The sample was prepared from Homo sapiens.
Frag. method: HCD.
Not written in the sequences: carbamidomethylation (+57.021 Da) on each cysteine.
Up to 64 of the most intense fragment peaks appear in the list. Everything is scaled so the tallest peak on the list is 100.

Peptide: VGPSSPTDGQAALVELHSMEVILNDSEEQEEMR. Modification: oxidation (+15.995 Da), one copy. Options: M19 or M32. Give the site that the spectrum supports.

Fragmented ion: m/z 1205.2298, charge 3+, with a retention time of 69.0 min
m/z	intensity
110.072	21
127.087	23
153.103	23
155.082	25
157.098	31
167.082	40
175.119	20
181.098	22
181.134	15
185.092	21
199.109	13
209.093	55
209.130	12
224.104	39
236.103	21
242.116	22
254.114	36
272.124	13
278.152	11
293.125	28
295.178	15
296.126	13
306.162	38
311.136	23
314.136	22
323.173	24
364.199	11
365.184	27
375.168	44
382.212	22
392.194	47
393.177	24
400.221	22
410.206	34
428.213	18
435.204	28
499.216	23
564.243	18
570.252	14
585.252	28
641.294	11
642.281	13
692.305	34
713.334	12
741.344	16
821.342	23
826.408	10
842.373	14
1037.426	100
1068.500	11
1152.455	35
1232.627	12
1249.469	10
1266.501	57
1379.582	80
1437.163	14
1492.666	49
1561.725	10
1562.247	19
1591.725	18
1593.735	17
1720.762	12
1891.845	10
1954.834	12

It sits on M19: VGPSSPTDGQAALVELHSM(ox)EVILNDSEEQEEMR. The signal assigned to y10 at 1266.501, y11 at 1379.582 and y12 at 1492.666 is compatible with M19 and not with M32.

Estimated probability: 0.99
Explained peaks:
1037.426  y8
1379.582  y11
1266.501  y10
1492.666  y12
167.082  internal PS-H2O
224.104  internal GPS-H2O
306.162  y2
254.114  internal PSS-H2O
1152.455  y9
692.305  y5
410.206  b5-H2O
157.098  b2
435.204  y3
585.252  internal PSSPTD
155.082  internal GP
323.173  b4-H2O
821.342  y6
127.087  internal GP-CO
499.216  internal PTDGQ
314.136  internal PTD
181.098  internal PT-H2O
400.221  a5
242.116  internal GPS
185.092  internal PS
110.072  H immonium
175.119  y1
428.213  b5
564.243  y4
1591.725  y13
1593.735  y28^2
741.344  b8
570.252  internal PTDGQA
1437.163  y25^2
199.109  internal PT
296.126  internal PTD-H2O
272.124  internal PSS
1954.834  y16
1720.762  y14
1068.500  b12
1249.469  y10-NH3